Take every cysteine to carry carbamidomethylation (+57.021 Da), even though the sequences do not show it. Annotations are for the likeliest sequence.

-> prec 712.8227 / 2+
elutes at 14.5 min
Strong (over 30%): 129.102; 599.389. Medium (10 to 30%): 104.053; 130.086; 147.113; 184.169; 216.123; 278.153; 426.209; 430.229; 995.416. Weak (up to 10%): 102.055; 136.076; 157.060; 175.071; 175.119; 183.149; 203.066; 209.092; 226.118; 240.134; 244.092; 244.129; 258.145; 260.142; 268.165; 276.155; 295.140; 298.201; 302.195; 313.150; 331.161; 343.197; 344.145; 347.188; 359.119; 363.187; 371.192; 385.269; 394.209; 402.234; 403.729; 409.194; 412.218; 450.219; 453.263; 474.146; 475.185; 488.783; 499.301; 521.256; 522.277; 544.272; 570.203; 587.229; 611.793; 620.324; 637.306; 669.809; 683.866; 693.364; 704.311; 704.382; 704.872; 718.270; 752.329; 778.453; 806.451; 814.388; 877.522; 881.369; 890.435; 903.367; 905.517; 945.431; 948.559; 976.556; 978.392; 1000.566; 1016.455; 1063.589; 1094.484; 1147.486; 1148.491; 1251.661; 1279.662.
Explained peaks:
m/z 147.113: y(1)+ +K
m/z 278.153: y(2)+ +M
m/z 409.194: y(3)+ +M
m/z 522.277: y(4)+ +L
m/z 637.306: y(5)+ +D
m/z 752.329: y(6)+ +D
m/z 881.369: y(7)+ +E
m/z 995.416: y(8)+ +N
m/z 1094.484: y(9)+ +V
m/z 611.793: y(10)++ +K
m/z 203.066: b(2)+ +SD
m/z 331.161: b(3)+ +K
m/z 430.229: b(4)+ +V
m/z 544.272: b(5)+ +N
m/z 903.367: b(8)+ +EDD
m/z 1016.455: b(9)+ +L
m/z 1147.486: b(10)+ +M
m/z 129.102: y(1)-H2O+
m/z 130.086: y(1)-NH3+
m/z 260.142: y(2)-H2O+
m/z 978.392: y(8)-NH3+
m/z 313.150: b(3)-H2O+
m/z 412.218: b(4)-H2O+
m/z 175.071: a(2)+
m/z 402.234: a(4)+
m/z 704.311: p-NH3++
m/z 343.197: internal DKV
m/z 344.145: internal DDL
m/z 359.119: internal NED
m/z 474.146: internal NEDD
m/z 475.185: internal DDLM
m/z 102.055: immonium E
m/z 104.053: immonium M
m/z 1148.491: b(10)+ isotope
Best hit: SDKVNEDDLMMK
Estimated confidence: confident, 99%
Modified residues: none | Chemical formula: C57H97N15O23S2 | Monoisotopic mass: 1423.6323 Da | Precursor mass error: -1.0 ppm | Share of listed intensity explained: 46% | Backbone bonds with an ion: 10 of 11 | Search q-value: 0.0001 | Protein: Probable transcriptional regulatory protein Cthe_2075 (Cthe_2075, A3DH53) | Protein's organism: Acetivibrio thermocellus | Observed mass: 1423.631 Da | Stretches of unproven order: S1-D2
Another precursor seems to contribute: RPGDPAVLVASSEK/2 at m/z 713.39, with y(2)+ 276.155, y(3)+ 363.187, b(4)+ 426.209, y(4)+ 450.219, y(5)+ 521.256, y(6)+ 620.324, b(7)+ 693.364, b(8)+ 806.451, b(9)+ 905.517, b(10)+ 976.556, y(10)+ 1000.566, b(11)+ 1063.589, b(13)+ 1279.662

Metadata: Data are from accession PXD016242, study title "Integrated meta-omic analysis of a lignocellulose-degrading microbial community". Sample details: organism: SEM1b microbial consortium (Ruminiclostridium thermocellum, Coprothermobacter proteolyticus, Methanothermobacter thermautotrophicus and others); material: cells from culture; medium: spruce cellulose medium; time: 13 h. Protease used: trypsin. Instrument: Q Exactive, HCD.